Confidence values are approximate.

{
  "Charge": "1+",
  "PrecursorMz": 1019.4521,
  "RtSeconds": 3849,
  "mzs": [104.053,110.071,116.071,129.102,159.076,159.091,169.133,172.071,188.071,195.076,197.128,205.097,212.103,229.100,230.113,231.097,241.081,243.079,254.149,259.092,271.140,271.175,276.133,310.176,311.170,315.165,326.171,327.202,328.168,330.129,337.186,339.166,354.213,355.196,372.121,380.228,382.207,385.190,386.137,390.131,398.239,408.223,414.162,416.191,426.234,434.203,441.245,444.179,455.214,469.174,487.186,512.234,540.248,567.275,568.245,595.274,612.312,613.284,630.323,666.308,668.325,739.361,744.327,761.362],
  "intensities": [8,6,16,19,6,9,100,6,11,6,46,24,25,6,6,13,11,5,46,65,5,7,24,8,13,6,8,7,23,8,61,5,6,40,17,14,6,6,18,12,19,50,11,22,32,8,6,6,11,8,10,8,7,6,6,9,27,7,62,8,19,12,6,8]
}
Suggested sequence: EEMPVGTAW [0.99]
Modifications: none | Calculated mass: 1018.4430 Da | Mass error: +1.8 ppm | Share of listed intensity explained: 45% | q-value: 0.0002 | Source protein: Tectonin beta-propeller repeat-containing protein 2 (TECPR2, O15040) | Protein positions: 1298-1306 | Species: Homo sapiens | Neutral mass: 1018.445 Da | Residues whose order the peaks leave open: G6-T7
Fragment matches:
y1: 205.097
y2: 276.133
y4: 434.203
y6: 630.323
y7: 761.362
b2: 259.092
b3: 390.131
b4: 487.186
b7: 744.327
y4-H2O: 416.191
y6-H2O: 612.312
b4-H2O: 469.174
b5-H2O: 568.245
a2: 231.097
GTA-H2O internal: 212.103
GTA internal: 230.113
PVG internal: 254.149
MPV internal: 328.168
PVGT internal: 355.196
MPVG internal: 385.190
PVGTA internal: 426.234
Imm-M: 104.053
Imm-W: 159.091

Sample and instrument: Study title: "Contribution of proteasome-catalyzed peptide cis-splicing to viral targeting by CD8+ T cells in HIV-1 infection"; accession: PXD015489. Source organism: Homo sapiens. Sample conditions: strain: C8166; material: T cell line cells; treatment: uninfected; extract: HLA class I-bound peptides (W6/32 immunoprecipitation). Protease: none. Spectra from Orbitrap Fusion Lumos.